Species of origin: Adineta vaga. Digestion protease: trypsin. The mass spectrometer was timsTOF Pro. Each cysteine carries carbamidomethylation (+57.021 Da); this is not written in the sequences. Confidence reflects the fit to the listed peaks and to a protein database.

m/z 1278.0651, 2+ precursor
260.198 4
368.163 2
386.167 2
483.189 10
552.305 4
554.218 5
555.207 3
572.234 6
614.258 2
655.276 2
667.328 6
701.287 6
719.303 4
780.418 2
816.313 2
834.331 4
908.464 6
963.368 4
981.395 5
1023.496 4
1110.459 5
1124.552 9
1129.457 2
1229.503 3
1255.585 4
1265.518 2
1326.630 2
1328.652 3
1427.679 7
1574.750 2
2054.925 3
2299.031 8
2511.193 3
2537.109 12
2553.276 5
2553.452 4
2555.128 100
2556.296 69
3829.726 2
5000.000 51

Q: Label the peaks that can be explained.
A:
260.198: y2 +LK
552.305: y4 +EY
667.328: y5 +D
780.418: y6 +I
908.464: y7 +Q
1023.496: y8 +D
1124.552: y9 +T
1255.585: y10 +M
1326.630: y11 +A
1427.679: y12 +T
1574.750: y13 +F
2054.925: y17
386.167: b3 +EQQ
572.234: b5 +DA
719.303: b6 +F
834.331: b7 +D
981.395: b8 +F
1229.503: b10 +FT
368.163: b3-H2O
483.189: b4-H2O
554.218: b5-H2O
555.207: b5-NH3
701.287: b6-H2O
816.313: b7-H2O
1110.459: b9-H2O
2555.128: precursor

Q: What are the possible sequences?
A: EQQDAFDFFTAMTDQIDEYLK
Match probability: 99%

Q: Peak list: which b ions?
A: b3, b5, b6, b7, b8 and b10.